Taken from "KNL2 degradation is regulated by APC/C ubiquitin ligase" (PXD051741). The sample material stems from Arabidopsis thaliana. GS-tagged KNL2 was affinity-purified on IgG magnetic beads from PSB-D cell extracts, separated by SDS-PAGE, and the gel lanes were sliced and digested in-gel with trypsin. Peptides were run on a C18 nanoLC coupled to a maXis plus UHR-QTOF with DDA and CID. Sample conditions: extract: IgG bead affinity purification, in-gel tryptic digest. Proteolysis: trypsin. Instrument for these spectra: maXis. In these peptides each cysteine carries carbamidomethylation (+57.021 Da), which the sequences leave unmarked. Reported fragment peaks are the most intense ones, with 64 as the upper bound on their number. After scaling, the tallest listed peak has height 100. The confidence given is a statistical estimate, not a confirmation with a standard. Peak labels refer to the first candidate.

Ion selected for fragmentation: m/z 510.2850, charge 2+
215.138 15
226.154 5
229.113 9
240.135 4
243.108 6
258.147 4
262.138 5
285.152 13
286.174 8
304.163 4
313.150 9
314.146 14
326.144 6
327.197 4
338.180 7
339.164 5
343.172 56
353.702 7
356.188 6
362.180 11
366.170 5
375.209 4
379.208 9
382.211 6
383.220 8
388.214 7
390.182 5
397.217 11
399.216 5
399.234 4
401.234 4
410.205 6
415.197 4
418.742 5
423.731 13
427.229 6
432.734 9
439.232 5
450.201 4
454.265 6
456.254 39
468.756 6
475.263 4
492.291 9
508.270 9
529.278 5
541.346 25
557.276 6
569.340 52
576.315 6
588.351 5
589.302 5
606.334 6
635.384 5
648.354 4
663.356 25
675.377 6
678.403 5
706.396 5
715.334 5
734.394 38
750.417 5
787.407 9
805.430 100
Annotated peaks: 379.208 [y3 +FGR], 492.291 [y4 +L], 606.334 [y5 +N], 663.356 [y6 +G], 734.394 [y7 +A], 805.430 [y8 +A], 215.138 [b2 +TI], 286.174 [b3 +A], 362.180 [y3-NH3], 475.263 [y4-NH3], 589.302 [y5-NH3], 243.108 [AGN internal], 285.152 [GNL internal], 314.146 [AAGN internal]
Suggested sequence: TIAAGNLFGR (prob. 99%)
Modifications: none
Chemical formula: C45H74N14O13
Monoisotopic mass: 1018.5560 Da
Precursor mass error: -0.5 ppm
Intensity explained: 37%
Precursor neutral mass: 1018.555 Da